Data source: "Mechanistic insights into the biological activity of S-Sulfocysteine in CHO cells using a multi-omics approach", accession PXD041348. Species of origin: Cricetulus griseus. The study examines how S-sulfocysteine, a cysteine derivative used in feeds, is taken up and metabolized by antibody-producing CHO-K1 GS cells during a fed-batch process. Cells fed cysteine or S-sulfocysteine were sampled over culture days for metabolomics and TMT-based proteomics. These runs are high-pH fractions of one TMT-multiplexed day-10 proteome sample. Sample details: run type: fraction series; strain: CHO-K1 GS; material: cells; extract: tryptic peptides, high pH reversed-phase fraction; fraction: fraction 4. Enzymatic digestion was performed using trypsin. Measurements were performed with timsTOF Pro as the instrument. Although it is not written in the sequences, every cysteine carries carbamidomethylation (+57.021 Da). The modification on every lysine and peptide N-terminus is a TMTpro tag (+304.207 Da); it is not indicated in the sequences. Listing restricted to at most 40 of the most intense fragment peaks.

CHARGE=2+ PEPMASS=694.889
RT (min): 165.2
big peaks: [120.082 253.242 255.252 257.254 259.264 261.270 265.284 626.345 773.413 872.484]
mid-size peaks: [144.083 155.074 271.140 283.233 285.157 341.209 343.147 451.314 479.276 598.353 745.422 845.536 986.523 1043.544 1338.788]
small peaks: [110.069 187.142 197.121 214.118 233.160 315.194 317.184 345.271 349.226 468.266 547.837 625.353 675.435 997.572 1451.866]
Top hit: SSFFVNGLTL [99%]
Modifications: only the fixed ones
Theoretical neutral mass: 1387.7672 Da
Intensity explained: 39%
Protein's organism: Cricetulus griseus
Observed mass: 1387.763 Da
Peak assignments: 479.276 is b2 +SS | 626.345 is b3 +F | 773.413 is b4 +F | 872.484 is b5 +V | 986.523 is b6 +N | 1043.544 is b7 +G | 745.422 is y7-18 | 598.353 is a3 | 271.140 is internal VNG | 285.157 is internal NGL | 120.082 is imm. F